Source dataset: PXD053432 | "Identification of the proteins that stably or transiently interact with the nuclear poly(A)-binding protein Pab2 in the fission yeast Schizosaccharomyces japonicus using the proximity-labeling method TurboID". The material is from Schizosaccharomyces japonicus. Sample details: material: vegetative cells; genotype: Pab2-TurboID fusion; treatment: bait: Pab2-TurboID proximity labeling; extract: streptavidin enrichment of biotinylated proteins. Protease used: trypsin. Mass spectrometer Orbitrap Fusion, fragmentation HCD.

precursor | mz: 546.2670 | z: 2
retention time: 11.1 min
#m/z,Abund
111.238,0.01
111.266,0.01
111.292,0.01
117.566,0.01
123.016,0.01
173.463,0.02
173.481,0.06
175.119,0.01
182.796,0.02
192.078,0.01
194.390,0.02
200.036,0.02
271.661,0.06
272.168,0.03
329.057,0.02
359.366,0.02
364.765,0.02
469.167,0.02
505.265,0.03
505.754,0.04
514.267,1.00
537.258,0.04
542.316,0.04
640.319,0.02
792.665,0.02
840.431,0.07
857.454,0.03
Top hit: SM[Oxidation]SLDNRPR
P(correct): 0.99
Other possibilities: n/a
Mass error: +0.5 ppm
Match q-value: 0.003
Protein match: RNA-binding protein (rmn1, B6K5G4)
Residues: 492-500
Organism: Schizosaccharomyces japonicus
Matched peaks: 175.12: y1; 271.66: y4(2+); 272.17: y2; 514.27: precursor-CH4SO(2+); 537.26: precursor-H2O(2+); 542.32: y4; 640.32: y5-NH3; 840.43: y7-NH3; 857.45: y7